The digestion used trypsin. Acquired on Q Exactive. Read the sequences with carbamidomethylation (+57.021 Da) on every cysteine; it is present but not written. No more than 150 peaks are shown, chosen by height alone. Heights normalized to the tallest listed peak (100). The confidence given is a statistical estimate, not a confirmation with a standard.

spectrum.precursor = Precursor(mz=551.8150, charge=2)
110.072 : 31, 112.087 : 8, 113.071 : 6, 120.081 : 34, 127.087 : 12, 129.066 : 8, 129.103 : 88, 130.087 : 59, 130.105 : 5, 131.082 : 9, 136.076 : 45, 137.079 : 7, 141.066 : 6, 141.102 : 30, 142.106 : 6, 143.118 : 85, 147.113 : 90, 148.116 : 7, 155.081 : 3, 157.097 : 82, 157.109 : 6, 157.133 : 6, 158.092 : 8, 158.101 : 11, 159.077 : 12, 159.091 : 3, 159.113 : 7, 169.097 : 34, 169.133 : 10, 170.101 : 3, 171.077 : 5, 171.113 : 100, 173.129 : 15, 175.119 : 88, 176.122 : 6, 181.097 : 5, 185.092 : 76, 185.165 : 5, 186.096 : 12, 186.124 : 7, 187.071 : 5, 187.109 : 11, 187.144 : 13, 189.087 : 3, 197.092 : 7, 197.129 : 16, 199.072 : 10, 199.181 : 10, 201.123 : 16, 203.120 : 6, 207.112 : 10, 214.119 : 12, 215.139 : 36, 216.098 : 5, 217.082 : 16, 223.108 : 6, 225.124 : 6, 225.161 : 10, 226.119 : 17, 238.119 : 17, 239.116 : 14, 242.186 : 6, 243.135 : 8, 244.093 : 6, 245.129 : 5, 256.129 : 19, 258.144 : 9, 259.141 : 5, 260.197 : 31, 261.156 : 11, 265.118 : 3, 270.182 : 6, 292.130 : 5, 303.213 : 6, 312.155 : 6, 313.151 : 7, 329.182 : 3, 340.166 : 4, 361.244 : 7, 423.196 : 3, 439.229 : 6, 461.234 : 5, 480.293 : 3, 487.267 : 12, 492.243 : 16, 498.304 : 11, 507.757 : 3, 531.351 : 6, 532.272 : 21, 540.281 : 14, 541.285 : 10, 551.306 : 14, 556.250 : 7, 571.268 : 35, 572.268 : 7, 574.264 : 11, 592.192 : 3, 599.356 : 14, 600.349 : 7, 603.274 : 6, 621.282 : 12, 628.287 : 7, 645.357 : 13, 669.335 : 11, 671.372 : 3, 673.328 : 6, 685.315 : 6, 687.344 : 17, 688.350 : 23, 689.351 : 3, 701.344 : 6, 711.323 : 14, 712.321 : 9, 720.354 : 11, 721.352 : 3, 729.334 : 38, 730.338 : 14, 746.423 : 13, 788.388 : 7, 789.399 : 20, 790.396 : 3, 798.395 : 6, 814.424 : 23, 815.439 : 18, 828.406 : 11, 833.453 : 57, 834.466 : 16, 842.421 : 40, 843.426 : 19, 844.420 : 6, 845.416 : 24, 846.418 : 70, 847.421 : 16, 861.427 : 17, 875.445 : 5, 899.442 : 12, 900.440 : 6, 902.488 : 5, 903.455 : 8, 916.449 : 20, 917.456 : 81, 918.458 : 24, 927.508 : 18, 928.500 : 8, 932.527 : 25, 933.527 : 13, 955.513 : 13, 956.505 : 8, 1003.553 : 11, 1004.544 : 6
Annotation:
- 147.113: y1 +K
- 260.197: y2 +I
- 361.244: y3 +T
- 498.304: y4 +H
- 599.356: y5 +T
- 746.423: y6 +F
- 833.453: y7 +S
- 932.527: y8 +V
- 1003.553: y9 +A
- 171.113: b2 +VA
- 270.182: b3 +V
- 129.103: y1-H2O
- 130.087: y1-NH3
- 480.293: y4-H2O
- 815.439: y7-H2O
- 143.118: a2
- 242.186: a3
- 258.144: internal-AVS
- 110.072: immonium H
- 120.081: immonium F
- 130.105: y1-H2O M+1
- 148.116: y1 M+1
- 933.527: y8 M+1
Candidates:
* VAVSFTHTIK - very high, 99%
Molecular formula: C51H83N13O14
Calculated mass: 1101.6182 Da
Intensity explained: 29%
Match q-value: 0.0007
Observed mass: 1101.615 Da